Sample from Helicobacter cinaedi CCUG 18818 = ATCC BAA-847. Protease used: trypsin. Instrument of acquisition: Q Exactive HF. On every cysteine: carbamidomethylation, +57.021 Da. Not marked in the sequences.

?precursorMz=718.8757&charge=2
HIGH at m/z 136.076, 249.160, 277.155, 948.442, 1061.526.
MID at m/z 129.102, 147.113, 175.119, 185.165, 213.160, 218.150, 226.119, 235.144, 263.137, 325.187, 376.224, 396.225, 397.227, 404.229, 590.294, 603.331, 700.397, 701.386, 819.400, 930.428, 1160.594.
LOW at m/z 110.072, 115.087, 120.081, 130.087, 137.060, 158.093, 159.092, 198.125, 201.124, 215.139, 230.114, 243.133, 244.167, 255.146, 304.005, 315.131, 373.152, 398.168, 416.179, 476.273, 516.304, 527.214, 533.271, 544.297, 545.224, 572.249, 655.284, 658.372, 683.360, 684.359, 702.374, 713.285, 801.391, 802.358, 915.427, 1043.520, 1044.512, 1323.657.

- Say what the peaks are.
  147.113  y1 +K
218.150  y2 +A
404.229  y3 +W
533.271  y4 +E
590.294  y5 +G
819.400  y7 +TQ
948.442  y8 +E
1061.526  y9 +L
1160.594  y10 +V
1323.657  y11 +Y
277.155  b2 +IY
376.224  b3 +V
129.102  y1-18
130.087  y1-17
201.124  y2-17
801.391  y7-18
930.428  y8-18
1043.520  y9-18
701.386  b6-18
249.160  a2
185.165  int VL-28
213.160  int VL
215.139  int LE-28
230.114  int TQ
235.144  int YV-28
243.133  int LE
263.137  int YV
315.131  int QGE
373.152  int GEW
416.179  int ETQG
136.076  immonium Y
159.092  immonium W

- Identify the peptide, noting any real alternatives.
  IYVLETQGEWAK
Certainty: high, 99%
Other possibilities: none found